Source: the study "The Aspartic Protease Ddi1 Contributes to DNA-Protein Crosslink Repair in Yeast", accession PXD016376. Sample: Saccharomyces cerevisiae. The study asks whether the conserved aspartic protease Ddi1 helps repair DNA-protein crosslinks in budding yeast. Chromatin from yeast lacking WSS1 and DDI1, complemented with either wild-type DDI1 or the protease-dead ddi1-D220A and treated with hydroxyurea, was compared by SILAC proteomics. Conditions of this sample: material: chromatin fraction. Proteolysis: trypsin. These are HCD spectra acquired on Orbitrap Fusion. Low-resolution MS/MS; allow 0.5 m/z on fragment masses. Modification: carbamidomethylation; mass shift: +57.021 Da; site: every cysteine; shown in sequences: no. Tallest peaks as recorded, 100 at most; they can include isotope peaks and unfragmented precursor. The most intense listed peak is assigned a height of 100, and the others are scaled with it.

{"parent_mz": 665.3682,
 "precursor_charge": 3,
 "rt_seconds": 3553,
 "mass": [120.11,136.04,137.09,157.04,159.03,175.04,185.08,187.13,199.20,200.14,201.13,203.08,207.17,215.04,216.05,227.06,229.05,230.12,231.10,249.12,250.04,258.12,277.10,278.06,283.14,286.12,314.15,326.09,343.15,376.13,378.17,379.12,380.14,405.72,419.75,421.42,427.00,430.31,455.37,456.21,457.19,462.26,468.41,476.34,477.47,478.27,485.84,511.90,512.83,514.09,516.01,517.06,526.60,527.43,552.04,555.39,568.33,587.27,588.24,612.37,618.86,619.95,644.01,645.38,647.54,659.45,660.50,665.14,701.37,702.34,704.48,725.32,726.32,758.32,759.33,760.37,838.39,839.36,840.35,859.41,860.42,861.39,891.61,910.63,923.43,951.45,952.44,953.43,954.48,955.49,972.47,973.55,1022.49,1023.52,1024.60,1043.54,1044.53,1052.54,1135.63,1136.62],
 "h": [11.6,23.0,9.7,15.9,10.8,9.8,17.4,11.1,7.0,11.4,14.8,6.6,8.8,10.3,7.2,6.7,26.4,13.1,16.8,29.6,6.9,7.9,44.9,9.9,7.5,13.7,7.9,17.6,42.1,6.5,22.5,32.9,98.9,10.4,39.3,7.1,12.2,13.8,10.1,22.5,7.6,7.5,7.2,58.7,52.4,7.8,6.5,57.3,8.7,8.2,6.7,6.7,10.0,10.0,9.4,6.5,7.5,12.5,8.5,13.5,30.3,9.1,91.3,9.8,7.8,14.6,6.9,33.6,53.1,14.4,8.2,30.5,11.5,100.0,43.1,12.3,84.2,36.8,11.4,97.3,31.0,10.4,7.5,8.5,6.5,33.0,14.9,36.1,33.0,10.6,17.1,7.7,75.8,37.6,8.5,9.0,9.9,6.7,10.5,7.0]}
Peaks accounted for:
157.04,y(1)-H2O
175.04,y(1)
227.06,b(2)-NH3
249.12,b(4)^2
326.09,y(3)-NH3
343.15,y(3)
419.75,b(7)^2
430.31,y(9)^2
456.21,y(4)
457.19,y(4)+i
476.34,b(8)^2
511.90,b(9)^2
568.33,b(10)^2
587.27,y(5)
612.37,b(5)
618.86,b(11)^2
647.54,b(12)^2
659.45,precursor-H2O^3
701.37,y(7)
702.34,y(7)+i
704.48,b(14)^2
725.32,b(6)
726.32,b(6)+i
758.32,y(8)
759.33,y(8)+i
838.39,b(7)
839.36,b(7)+i
859.41,y(9)
860.42,y(9)+i
910.63,b(18)^2
923.43,a(8)
951.45,b(8)
952.44,b(8)+i
972.47,y(10)
973.55,y(10)+i
1022.49,b(9)
1023.52,b(9)+i
1043.54,y(11)
1135.63,b(10)
1136.62,b(10)+i
Peptide call: NERPDIIIAITGGGMIPAR
Confidence: confident
Not ruled out: nothing close
Modifications: none
Mass error: +2.5 ppm
Matched intensity: 54%
Protein's organism: Saccharomyces cerevisiae
Neutral mass: 1993.083 Da
Residues the ladder does not order: N1-P4, P17-A18